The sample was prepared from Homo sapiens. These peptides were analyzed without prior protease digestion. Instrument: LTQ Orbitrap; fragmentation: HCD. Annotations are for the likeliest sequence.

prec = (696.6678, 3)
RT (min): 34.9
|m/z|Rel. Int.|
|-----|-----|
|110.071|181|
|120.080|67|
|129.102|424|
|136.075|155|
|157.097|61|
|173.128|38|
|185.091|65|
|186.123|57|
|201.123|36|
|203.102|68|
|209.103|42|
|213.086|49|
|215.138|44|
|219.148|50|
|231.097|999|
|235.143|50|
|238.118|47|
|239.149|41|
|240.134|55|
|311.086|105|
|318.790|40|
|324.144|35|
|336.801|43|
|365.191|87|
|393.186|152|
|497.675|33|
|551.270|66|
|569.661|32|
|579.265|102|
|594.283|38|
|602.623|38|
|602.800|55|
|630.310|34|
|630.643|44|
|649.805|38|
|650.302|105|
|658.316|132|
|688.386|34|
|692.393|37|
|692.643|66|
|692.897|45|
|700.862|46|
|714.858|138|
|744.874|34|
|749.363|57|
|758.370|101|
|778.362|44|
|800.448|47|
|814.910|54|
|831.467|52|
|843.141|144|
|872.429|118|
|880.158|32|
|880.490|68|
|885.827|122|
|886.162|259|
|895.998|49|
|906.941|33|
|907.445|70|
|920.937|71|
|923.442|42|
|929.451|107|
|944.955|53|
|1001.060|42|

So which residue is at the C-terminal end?
The residue is aspartate (D).

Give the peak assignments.
  110.071 imm. H
  157.097 a2
  173.128 IS-CO internal
  185.091 b2
  186.123 KG internal
  201.123 IS internal
  209.103 AH internal
  213.086 y2-H2O
  231.097 y2
  238.118 b3-H2O
  324.144 HW internal
  365.191 a4
  393.186 b4
  551.270 a5
  579.265 b5
  594.283 b11++
  649.805 b12-NH3++
  650.302 b6
  658.316 b12++
  714.858 b13++
  749.363 b14-H2O++
  758.370 b14++
  778.362 b7
  814.910 b15++
  872.429 b16++
  920.937 b17-NH3++
  929.451 b17++

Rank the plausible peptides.
SPAHWAQKGSHQISLDNPD [almost certain]